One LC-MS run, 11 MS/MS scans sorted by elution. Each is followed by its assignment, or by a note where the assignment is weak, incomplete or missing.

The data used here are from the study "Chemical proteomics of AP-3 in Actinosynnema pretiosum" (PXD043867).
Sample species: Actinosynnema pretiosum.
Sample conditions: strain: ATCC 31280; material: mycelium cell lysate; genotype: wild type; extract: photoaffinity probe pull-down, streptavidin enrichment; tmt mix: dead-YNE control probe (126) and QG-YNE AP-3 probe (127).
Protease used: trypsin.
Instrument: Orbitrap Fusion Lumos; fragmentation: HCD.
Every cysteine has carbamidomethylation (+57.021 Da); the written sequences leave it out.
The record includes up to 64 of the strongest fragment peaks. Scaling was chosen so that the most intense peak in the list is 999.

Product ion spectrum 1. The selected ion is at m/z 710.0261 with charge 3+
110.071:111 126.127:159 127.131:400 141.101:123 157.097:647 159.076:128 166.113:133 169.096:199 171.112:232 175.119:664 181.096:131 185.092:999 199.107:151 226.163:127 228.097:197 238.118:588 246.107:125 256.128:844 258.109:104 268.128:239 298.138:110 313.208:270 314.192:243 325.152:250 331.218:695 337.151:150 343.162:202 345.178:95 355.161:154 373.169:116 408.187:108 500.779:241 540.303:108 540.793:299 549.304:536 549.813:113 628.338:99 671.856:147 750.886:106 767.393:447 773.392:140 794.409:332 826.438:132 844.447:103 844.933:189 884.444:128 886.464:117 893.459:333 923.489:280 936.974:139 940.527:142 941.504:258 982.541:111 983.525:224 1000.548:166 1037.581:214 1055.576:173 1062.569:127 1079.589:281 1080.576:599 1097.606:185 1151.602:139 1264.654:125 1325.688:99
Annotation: 141.101 (int PA-CO), 157.097 (a2), 159.076 (int AS), 166.113 (y2(2+)), 169.096 (int PA), 171.112 (int PT-CO), 175.119 (y1), 181.096 (int PT-H2O), 185.092 (b2), 199.107 (int PT), 228.097 (int SSA-H2O), 238.118 (b3-H2O), 246.107 (int SSA), 256.128 (b3), 258.109 (int AAD), 313.208 (y2-H2O), 314.192 (y2-NH3), 325.152 (b4-H2O), 331.218 (y2), 343.162 (b4), 345.178 (int TTAA), 373.169 (int SPTS), 500.779 (y9(2+)), 540.303 (y10-H2O(2+)), 540.793 (y10-NH3(2+)), 549.304 (y10(2+)), 628.338 (y12(2+)), 671.856 (y13(2+)), 750.886 (y15(2+)), 773.392 (y7-NH3), 794.409 (y16(2+)), 844.933 (y17(2+)), 884.444 (y18-H2O(2+)), 886.464 (y8-NH3), 893.459 (y18(2+)), 936.974 (y19(2+)), 982.541 (y9-H2O), 983.525 (y9-NH3), 1000.548 (y9), 1079.589 (y10-H2O), 1080.576 (y10-NH3), 1097.606 (y10), 1151.602 (y11-NH3), 1325.688 (y13-NH3)
Peptide call: SPASPTSSASSAPPLTTAADRR [0.99]
Molecular formula: C87H146N28O34; Specificity: one end was not made by the enzyme

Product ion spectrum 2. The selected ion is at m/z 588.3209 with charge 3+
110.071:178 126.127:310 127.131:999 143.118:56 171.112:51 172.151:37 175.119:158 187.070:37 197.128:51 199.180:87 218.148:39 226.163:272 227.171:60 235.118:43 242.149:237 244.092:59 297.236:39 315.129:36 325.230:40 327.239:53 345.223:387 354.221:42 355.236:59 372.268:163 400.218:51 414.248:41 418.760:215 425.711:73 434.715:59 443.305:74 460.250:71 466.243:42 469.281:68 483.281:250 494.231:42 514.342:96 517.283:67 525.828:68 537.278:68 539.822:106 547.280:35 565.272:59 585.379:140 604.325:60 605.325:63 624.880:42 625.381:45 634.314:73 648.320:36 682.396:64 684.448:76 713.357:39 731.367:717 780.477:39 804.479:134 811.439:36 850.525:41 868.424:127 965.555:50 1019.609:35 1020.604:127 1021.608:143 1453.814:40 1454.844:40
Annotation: 110.071 (imm. H), 175.119 (y1), 242.149 (b3), 244.092 (int GEG), 315.129 (int AGEG), 327.239 (a4), 345.223 (y3), 355.236 (b4), 425.711 (y8-H2O(2+)), 434.715 (y8(2+)), 460.250 (y4), 547.280 (y5), 634.314 (y6), 648.320 (y13(2+)), 713.357 (y7-H2O), 731.367 (y7), 868.424 (y8)
Peptide call: AGILLAGEGLHPSSN[+0.9840]AVR [0.99]
Molecular formula: C76H127N23O25

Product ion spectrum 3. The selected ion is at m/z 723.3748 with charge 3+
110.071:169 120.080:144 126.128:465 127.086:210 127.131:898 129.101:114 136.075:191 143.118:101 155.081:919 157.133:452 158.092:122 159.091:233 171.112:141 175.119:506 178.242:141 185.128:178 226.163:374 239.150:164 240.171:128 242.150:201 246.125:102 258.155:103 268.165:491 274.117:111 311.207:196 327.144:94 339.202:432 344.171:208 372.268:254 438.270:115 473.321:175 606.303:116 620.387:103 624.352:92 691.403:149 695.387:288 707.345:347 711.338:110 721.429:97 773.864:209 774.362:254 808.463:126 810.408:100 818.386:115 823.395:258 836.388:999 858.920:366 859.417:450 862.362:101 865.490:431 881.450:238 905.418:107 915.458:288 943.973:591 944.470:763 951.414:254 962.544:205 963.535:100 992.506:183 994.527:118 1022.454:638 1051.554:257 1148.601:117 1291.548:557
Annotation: 127.086 (int PG-CO), 143.118 (int GL-CO), 155.081 (int PG), 157.133 (a2), 158.092 (y1-NH3), 159.091 (imm. W), 171.112 (int GL), 175.119 (y1), 185.128 (b2), 242.150 (int GLA), 246.125 (int SW-CO), 268.165 (int IPG), 274.117 (int SW), 311.207 (a4), 339.202 (b4), 344.171 (y2-NH3), 438.270 (int PGLAV), 606.303 (y5), 707.345 (y6), 773.864 (y14(2+)), 774.362 (y14(2+) 13C), 818.386 (y7-H2O), 823.395 (y15(2+)), 836.388 (y7), 858.920 (y16(2+)), 859.417 (y16(2+) 13C), 915.458 (y17(2+)), 943.973 (y18(2+)), 944.470 (y18(2+) 13C), 951.414 (y8), 992.506 (y19(2+)), 1022.454 (y9), 1291.548 (y12)
Peptide call: AIPGLAVVRPGDAN[+0.9840]ETSASWR [0.99]
Molecular formula: C94H150N28O31

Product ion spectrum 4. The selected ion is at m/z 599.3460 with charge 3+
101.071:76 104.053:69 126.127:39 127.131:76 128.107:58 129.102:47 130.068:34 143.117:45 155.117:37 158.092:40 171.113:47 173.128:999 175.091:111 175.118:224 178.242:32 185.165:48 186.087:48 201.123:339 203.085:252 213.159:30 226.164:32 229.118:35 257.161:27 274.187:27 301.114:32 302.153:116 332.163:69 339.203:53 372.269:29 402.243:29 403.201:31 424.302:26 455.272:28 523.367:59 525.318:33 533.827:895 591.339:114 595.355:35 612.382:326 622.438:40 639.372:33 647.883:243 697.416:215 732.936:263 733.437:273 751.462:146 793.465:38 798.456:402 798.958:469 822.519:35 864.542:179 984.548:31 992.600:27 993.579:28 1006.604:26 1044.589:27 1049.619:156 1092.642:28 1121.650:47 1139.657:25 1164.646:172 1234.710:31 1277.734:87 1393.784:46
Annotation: 101.071 (imm. Q), 104.053 (imm. M), 143.117 (int AV-CO), 158.092 (y1-NH3), 171.113 (int AV), 173.128 (a2), 175.091 (int MA-CO), 175.118 (y1), 185.165 (int VL-CO), 186.087 (int GQ), 201.123 (b2), 203.085 (int MA), 213.159 (int VL), 229.118 (int LN[+0.9840]), 257.161 (y2-NH3), 274.187 (y2), 301.114 (int N[+0.9840]GQ), 302.153 (int VMA), 332.163 (b3), 339.203 (int PIQ), 402.243 (y3), 403.201 (b4), 455.272 (int GQLR), 525.318 (y9-NH3(2+)), 533.827 (y9(2+)), 591.339 (y10(2+)), 595.355 (y5-NH3), 612.382 (y5), 639.372 (y11-NH3(2+)), 647.883 (y11(2+)), 697.416 (y12(2+)), 732.936 (y13(2+)), 733.437 (y13(2+) 13C), 751.462 (y6-NH3), 798.456 (y14(2+)), 798.958 (y14(2+) 13C), 864.542 (y7-NH3), 992.600 (y8-NH3), 1049.619 (y9-NH3), 1164.646 (y10-NH3), 1277.734 (y11-NH3)
Peptide call: TVMAVLN[+0.9840]GQLRPIQVR [0.99]
Molecular formula: C78H138N24O22S

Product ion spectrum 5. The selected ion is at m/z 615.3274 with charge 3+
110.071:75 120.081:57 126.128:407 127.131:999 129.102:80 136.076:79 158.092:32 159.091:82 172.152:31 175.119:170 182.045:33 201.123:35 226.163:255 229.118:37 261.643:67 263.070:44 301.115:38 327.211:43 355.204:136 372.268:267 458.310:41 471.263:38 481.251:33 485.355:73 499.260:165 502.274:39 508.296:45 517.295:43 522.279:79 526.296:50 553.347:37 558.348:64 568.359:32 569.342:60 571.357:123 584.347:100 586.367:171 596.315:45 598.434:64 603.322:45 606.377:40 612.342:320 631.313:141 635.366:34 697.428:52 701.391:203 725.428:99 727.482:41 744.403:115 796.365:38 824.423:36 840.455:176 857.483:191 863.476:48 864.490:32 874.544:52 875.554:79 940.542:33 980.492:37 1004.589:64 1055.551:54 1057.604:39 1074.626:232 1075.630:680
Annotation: none made
Peptide call: none found

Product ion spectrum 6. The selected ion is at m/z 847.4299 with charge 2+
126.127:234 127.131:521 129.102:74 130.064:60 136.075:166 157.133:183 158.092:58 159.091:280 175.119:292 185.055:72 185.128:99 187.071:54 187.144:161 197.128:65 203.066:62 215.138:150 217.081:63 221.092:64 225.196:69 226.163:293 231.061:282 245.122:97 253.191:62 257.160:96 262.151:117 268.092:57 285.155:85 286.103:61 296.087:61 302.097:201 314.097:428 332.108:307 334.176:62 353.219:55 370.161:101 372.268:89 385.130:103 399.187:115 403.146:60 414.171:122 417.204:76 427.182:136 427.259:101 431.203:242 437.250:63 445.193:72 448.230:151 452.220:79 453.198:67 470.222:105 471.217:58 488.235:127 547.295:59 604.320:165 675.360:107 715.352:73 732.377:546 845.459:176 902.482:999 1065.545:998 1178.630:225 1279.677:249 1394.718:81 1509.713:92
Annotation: 136.075 (imm. Y), 157.133 (a2), 158.092 (y1-NH3), 159.091 (imm. W), 175.119 (y1), 185.128 (b2), 187.071 (int AN[+0.9840]), 187.144 (int TL-CO), 197.128 (int TL-H2O), 203.066 (int N[+0.9840]D-CO), 215.138 (int TL), 217.081 (int DT), 221.092 (int YG), 231.061 (int N[+0.9840]D), 245.122 (y2-NH3), 262.151 (y2), 285.155 (int GAGV), 302.097 (int AN[+0.9840]D), 314.097 (int N[+0.9840]DT-H2O), 332.108 (int N[+0.9840]DT), 334.176 (int LYG), 403.146 (int AN[+0.9840]DT), 431.203 (y3-NH3), 445.193 (int N[+0.9840]DTL), 448.230 (y3), 547.295 (y4), 604.320 (y5), 675.360 (y6), 715.352 (y7-NH3), 732.377 (y7), 845.459 (y8), 902.482 (y9), 1065.545 (y10), 1178.630 (y11), 1279.677 (y12), 1394.718 (y13)
Peptide call: IAN[+0.9840]DTLYGLGAGVWSR [0.98]
Molecular formula: C76H116N20O24

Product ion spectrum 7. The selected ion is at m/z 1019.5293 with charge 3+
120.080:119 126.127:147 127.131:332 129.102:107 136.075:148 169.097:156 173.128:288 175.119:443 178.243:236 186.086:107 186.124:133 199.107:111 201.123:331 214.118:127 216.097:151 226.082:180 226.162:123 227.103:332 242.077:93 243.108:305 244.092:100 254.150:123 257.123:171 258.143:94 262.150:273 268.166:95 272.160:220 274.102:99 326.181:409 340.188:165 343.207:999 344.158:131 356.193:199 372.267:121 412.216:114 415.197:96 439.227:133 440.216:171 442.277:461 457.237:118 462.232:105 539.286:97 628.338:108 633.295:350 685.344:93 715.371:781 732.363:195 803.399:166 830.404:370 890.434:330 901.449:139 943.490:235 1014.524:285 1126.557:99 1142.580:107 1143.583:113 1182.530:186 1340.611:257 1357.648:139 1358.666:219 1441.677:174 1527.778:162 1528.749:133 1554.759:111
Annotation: 120.080 (imm. F), 169.097 (int PA), 173.128 (a2), 175.119 (y1), 186.086 (int AN), 186.124 (int NV-CO), 199.107 (int PE-CO), 201.123 (b2), 214.118 (int NV), 216.097 (int TN), 227.103 (int PE), 254.150 (b3-H2O), 257.123 (int QQ), 258.143 (int TVG), 268.166 (int VPA), 272.160 (b3), 274.102 (int SGE), 326.181 (y3-NH3), 340.188 (int PEI), 343.207 (y3), 344.158 (int SQQ), 356.193 (int VAAN), 439.227 (b5-H2O), 440.216 (b5-NH3), 442.277 (y4), 457.237 (b5), 462.232 (int NVFT), 539.286 (b6-NH3), 628.338 (y6), 715.371 (y7), 830.404 (y8), 901.449 (b9-NH3), 943.490 (y9), 1014.524 (y10), 1126.557 (y22(2+)), 1142.580 (y11), 1143.583 (y11 13C), 1357.648 (y13), 1527.778 (y15)
Peptide call: TVAANVFTNPEIATVGISQQAIDSGEVPAR with an M+1 precursor [0.98]
Molecular formula: C132H215N37O46

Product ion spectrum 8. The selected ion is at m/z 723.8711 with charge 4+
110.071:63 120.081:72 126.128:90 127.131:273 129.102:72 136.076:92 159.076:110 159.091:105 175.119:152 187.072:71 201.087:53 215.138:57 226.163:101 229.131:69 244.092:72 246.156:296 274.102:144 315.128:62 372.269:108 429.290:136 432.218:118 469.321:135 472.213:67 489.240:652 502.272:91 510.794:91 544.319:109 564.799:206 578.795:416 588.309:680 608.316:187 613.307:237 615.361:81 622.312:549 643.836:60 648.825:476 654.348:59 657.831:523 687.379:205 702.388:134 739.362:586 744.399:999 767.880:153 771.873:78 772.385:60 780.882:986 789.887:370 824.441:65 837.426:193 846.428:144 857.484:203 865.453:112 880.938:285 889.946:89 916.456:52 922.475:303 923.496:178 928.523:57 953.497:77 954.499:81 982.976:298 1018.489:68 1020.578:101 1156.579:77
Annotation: 120.081 (imm. F), 136.076 (imm. Y), 175.119 (y1), 229.131 (y2-NH3), 246.156 (y2), 432.218 (y4), 472.213 (y5-NH3), 489.240 (y5), 588.309 (y6)
Peptide call: QFEYAN[+0.9840]VMQIPGVVKVVVNMGVGDAAR [0.30]; or QFEYANVMQIPGVVKVVVN[+0.9840]MGVGDAAR [0.15]; or QFEYANVMQ[+0.9840]IPGVVKVVVNMGVGDAAR [0.05]

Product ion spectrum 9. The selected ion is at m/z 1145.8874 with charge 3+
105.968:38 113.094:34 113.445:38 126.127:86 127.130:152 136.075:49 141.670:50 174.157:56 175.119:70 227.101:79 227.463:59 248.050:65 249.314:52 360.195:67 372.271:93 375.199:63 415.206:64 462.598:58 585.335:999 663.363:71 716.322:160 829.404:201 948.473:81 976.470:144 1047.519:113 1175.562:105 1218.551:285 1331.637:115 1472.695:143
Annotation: 136.075 (imm. Y), 175.119 (y1), 227.101 (int PE), 375.199 (y3), 415.206 (b7(2+)), 585.335 (y5), 716.322 (b6), 829.404 (b7), 948.473 (a8), 976.470 (b8), 1047.519 (b9), 1175.562 (b10), 1218.551 (y10), 1331.637 (y11), 1472.695 (b13-CH4SO)
Peptide call: RTEAEELFAQM[+15.9949]VDAAGPTGLLPEEYDPIAER with an M+1 precursor [0.90]
Molecular formula: C149H232N38O53S

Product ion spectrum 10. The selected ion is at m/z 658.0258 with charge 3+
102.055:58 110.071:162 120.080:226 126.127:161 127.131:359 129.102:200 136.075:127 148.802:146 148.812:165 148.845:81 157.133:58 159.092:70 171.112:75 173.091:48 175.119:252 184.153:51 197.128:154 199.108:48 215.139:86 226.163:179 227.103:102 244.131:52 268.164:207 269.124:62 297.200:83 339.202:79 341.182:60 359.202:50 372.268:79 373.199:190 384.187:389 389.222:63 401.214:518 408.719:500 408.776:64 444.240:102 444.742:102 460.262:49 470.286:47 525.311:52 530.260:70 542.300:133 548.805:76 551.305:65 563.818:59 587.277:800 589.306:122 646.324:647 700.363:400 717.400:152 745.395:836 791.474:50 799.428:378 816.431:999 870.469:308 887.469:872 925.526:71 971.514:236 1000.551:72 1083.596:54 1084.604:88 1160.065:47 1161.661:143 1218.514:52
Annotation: none made
Peptide call: no confident match

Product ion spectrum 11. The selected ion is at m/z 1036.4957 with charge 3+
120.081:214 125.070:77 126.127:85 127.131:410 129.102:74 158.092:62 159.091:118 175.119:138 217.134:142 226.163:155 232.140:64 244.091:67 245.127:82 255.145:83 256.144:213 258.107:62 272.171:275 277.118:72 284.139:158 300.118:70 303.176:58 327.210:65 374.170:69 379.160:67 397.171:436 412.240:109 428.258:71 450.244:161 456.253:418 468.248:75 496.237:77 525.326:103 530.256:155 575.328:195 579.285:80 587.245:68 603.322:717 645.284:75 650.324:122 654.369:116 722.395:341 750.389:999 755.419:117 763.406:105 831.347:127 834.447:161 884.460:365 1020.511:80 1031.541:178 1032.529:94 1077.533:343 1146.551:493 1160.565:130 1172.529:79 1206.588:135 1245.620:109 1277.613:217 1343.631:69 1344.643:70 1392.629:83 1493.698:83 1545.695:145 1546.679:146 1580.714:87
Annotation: 158.092 (y1-NH3), 159.091 (imm. W), 175.119 (y1), 255.145 (y2-NH3), 272.171 (y2), 750.389 (b14(2+)), 1031.541 (y17(2+))
Peptide call: TDRVDWSGGAVELLTESRPWPETDHPR with an M+1 precursor [0.50]